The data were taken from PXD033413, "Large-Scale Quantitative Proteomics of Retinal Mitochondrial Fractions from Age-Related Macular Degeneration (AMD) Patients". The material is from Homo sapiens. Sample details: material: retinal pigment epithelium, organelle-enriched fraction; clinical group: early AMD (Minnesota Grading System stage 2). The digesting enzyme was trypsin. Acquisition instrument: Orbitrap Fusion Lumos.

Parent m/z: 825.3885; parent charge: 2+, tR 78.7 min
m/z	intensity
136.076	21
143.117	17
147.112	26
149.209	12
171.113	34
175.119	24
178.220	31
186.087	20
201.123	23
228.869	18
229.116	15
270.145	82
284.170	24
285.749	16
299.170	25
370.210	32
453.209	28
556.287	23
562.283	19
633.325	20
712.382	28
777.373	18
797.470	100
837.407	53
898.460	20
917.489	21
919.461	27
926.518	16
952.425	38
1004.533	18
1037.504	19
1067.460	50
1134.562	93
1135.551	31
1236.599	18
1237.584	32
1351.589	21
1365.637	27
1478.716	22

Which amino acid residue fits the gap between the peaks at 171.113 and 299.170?
Gap 128.057: glutamine (Q), residue mass 128.059.

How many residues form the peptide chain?
It has 15 residues.

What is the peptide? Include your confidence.
LGQNGLDN[Deamidated]GFAMFHK (99%)

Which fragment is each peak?
y(1) +K 147.112
y(2) +H 284.170
y(4) +MF 562.283
y(5) +A 633.325
y(7) +GF 837.407
y(8) +N[Deamidated] 952.425
y(9) +D 1067.460
y(11) +GL 1237.584
y(12) +N 1351.589
b(2) +LG 171.113
b(3) +Q 299.170
b(5)-NH3 453.209
a(2) 143.117

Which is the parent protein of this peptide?
Peroxisomal acyl-coenzyme A oxidase 3 (ACOX3, O15254), residues 251 to 265.

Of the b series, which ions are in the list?
b2 and b3.